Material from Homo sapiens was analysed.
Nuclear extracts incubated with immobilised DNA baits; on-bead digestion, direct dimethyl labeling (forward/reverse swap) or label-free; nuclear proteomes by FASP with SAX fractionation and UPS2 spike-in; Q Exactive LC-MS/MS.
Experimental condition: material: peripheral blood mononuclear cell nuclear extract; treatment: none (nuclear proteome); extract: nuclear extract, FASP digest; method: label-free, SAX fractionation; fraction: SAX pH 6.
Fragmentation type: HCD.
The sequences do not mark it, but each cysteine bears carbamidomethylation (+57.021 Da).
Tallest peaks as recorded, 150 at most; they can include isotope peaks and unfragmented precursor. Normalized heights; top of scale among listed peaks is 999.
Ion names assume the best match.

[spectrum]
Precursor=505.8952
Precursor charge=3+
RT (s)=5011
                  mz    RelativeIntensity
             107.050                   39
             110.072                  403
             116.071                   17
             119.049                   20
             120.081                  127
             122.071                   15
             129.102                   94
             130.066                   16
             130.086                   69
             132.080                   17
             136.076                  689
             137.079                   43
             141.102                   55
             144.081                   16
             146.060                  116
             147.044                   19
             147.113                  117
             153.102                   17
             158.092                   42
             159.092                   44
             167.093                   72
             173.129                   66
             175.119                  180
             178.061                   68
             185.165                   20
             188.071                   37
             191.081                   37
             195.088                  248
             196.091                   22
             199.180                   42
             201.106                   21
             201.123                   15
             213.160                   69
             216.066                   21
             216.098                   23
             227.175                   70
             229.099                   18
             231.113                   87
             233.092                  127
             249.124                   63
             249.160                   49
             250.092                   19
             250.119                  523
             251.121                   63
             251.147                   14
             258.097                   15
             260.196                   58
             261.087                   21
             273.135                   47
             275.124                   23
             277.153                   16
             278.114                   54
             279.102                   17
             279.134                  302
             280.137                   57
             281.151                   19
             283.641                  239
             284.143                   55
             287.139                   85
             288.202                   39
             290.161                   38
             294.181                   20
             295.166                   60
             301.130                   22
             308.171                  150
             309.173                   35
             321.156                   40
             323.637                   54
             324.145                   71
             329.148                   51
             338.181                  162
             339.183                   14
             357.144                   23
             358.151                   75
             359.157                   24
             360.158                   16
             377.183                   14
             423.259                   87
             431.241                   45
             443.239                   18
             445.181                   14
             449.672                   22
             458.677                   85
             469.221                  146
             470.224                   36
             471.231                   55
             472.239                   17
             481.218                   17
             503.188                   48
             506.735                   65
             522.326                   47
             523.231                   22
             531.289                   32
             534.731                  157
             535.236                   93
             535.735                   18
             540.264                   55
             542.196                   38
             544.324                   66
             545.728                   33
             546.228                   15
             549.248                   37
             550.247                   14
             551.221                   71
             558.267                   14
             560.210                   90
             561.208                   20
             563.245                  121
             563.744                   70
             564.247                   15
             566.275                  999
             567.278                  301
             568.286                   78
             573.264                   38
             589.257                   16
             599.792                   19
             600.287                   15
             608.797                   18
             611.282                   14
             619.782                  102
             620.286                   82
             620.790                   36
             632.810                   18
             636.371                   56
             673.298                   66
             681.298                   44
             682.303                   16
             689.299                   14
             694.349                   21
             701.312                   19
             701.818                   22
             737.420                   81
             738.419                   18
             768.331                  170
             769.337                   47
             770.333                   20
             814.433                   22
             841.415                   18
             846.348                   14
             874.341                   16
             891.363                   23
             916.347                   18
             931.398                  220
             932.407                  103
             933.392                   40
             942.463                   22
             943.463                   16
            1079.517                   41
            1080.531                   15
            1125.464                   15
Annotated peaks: Imm-H (110.072), Imm-Y (136.076), Imm-Y iso1 (137.079), y1-NH3 (158.092), GH-CO internal (167.093), y1 (175.119), GH internal (195.088), GH internal iso1 (196.091), PM-CO internal (201.106), PM internal (229.099), YL-CO internal (249.160), a2 (250.119), a2 iso1 (251.121), b2-NH3 (261.087), HY-CO internal (273.135), y4-NH3++ (275.124), YL internal (277.153), b2 (278.114), y4++ (283.641), y4++ iso1 (284.143), HY internal (301.130), LGH internal (308.171), LGH internal iso1 (309.173), y2-NH3 (321.156), y2 (338.181), y2 iso1 (339.183), GHY internal (358.151), GHY internal iso1 (359.157), GHYS internal (445.181), y3 (469.221), y3 iso1 (470.224), YLGH internal (471.231), YLGH internal iso1 (472.239), HYSD internal (503.188), y8++ (534.731), y8++ iso1 (535.236), y8++ iso2 (535.735), y4-NH3 (549.248), y4-NH3 iso1 (550.247), y9++ (563.245), y9++ iso1 (563.744), y9++ iso2 (564.247), y4 (566.275), y4 iso1 (567.278), y4 iso2 (568.286), y10++ (619.782), y10++ iso1 (620.286), y10++ iso2 (620.790), y5 (681.298), y5 iso1 (682.303), y11++ (701.312), y11++ iso1 (701.818), y6 (768.331), y6 iso1 (769.337), y6 iso2 (770.333), y7 (931.398), y7 iso1 (932.407), y9 (1125.464)
Interpretation: NYLGHYSDPMYR - 99%
PTMs: none; Precursor mass error: +1.7 ppm; Explained intensity: 62%; Species: Homo sapiens; Observed mass: 1514.664 Da